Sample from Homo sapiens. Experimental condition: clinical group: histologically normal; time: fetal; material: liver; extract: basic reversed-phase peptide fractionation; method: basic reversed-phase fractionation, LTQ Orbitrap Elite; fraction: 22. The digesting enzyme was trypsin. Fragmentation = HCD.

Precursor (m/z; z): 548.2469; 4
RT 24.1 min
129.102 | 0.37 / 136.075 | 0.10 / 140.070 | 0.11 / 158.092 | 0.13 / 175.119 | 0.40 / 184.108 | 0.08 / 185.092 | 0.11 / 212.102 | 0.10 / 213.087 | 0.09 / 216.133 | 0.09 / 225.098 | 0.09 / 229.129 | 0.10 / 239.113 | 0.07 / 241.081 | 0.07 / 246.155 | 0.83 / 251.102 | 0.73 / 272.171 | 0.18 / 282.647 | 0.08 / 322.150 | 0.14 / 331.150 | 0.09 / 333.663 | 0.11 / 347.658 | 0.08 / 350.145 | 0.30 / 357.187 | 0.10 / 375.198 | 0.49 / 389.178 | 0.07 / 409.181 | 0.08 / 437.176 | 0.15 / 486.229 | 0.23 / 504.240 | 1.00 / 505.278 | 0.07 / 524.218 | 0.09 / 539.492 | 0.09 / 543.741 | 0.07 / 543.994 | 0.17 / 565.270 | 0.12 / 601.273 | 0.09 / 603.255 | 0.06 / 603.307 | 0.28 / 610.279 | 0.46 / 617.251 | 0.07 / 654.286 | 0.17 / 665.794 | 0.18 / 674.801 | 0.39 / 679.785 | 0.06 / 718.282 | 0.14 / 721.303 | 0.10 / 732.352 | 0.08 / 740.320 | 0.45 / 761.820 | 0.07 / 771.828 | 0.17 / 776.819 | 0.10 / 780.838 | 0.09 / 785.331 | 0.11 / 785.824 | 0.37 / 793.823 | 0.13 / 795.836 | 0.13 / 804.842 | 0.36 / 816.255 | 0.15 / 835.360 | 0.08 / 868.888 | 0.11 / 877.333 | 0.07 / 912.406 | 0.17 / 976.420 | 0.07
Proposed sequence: QTHSKEMESRDEEVEEAR (prob. 99%)
Modified residues: none
Intensity explained: 70%
Protein's organism: Homo sapiens
Measured neutral mass: 2188.958 Da
Fragment ions:
175.119 → y1
246.155 → y2
375.198 → y3
504.240 → y4
603.307 → y5
732.352 → y6
976.420 → y8
610.279 → y10^2
674.801 → y11^2
740.320 → y12^2
804.842 → y13^2
868.888 → y14^2
912.406 → y15^2
654.286 → y16^3
158.092 → y1-17
229.129 → y2-17
357.187 → y3-18
486.229 → y4-18
601.273 → y10-18^2
665.794 → y11-18^2
795.836 → y13-18^2
212.102 → b2-18
213.087 → b2-17
350.145 → b3-17
437.176 → b4-17
565.270 → b5-17
282.647 → b5-18^2
347.658 → b6-17^2
721.303 → b12-17^2
785.331 → b13-18^2
785.824 → b13-17^2
835.360 → b14-17^2
543.741 → precursor-18^4
543.994 → precursor-17^4
216.133 → int. SK
225.098 → int. HS
239.113 → int. TH